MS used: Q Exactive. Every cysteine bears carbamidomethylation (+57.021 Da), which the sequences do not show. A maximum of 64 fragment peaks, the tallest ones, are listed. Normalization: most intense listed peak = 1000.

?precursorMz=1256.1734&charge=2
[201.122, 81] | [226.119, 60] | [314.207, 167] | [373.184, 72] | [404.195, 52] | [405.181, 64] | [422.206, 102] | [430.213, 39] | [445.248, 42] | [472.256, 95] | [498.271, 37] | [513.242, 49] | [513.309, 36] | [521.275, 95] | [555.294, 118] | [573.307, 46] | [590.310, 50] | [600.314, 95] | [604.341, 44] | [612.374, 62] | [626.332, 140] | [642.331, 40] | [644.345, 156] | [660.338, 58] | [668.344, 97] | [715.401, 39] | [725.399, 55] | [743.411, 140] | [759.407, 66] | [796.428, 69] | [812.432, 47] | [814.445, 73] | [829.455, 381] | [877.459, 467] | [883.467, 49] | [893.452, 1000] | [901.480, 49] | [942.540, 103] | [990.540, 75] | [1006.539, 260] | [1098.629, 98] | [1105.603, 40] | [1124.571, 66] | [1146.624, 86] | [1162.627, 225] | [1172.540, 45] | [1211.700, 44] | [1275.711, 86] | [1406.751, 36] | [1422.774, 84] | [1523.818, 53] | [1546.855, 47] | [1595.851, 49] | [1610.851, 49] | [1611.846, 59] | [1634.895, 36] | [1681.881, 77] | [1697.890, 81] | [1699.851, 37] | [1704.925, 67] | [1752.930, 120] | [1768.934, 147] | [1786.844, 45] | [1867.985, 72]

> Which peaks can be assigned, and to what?
422.206 -> y3 +QM[Oxidation]K | 521.275 -> y4 +V | 668.344 -> y5 +F | 893.452 -> y7 +PQ | 1006.539 -> y8 +I | 1105.603 -> y9 +V | 1162.627 -> y10 +G | 1275.711 -> y11 +L | 1422.774 -> y12 +F | 1523.818 -> y13 +T | 1610.851 -> y14 +S | 1697.890 -> y15 +S | 1768.934 -> y16 +A | 1867.985 -> y17 +V | 201.122 -> b2 +SL | 314.207 -> b3 +L | 445.248 -> b4 +M | 573.307 -> b6 +AG | 644.345 -> b7 +A | 743.411 -> b8 +V | 814.445 -> b9 +A | 901.480 -> b10 +S | 1406.751 -> b15 | 404.195 -> y3-H2O | 405.181 -> y3-NH3 | 604.341 -> y5-CH4SO | 829.455 -> y7-CH4SO | 942.540 -> y8-CH4SO | 1098.629 -> y10-CH4SO | 1211.700 -> y11-CH4SO | 1546.855 -> y14-CH4SO | 1704.925 -> y16-CH4SO | 498.271 -> b5-H2O | 555.294 -> b6-H2O | 626.332 -> b7-H2O | 725.399 -> b8-H2O | 883.467 -> b10-H2O | 226.119 -> internal-PQ | 373.184 -> internal-PQF | 472.256 -> internal-PQFV | 600.314 -> internal-PQFVQ | 1611.846 -> y14 isotope

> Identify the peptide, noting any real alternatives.
SLLMAGAVASSTFLGVIPQFVQM[Oxidation]K
ID confidence: 0.99

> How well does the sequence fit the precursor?
Since the calculated m/z is 1256.1711, the error works out to +1.8 ppm.

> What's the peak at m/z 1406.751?
It is b15 at m/z 1406.751: the first 15 residues (SLLMAGAVASSTFLG), charge 1+.